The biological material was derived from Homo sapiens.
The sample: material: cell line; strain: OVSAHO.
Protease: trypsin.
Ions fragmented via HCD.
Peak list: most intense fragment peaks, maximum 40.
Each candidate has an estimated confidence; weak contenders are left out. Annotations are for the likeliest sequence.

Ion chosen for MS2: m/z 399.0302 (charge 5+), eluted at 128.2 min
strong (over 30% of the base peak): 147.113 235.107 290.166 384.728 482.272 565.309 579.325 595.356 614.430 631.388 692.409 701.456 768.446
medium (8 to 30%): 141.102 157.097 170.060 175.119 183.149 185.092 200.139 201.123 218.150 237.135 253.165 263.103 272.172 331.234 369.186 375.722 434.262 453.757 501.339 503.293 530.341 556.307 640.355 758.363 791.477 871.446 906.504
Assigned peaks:
147.113,y1 +K
530.341,y4 +NLR
631.388,y5 +T
768.446,y6 +H
384.728,y6²⁺
434.262,y7²⁺ +V
565.309,y9²⁺ +N[Deamidated]F
200.139,y3-NH3²⁺
375.722,y6-H2O²⁺
556.307,y9-H2O²⁺
141.102,a2
369.186,int(RPD)
482.272,int(IRPD)
579.325,int(PIRPD)
692.409,int(PIRPDI)
Proposed peptide: APIRPDIVN[Deamidated]FVHTNLRK - very likely
Modifications: deamidation on N9
Elemental formula: C90H147N27O24
Precursor error: +1.7 ppm
Intensity explained: 47%
Bond coverage: 6 of 16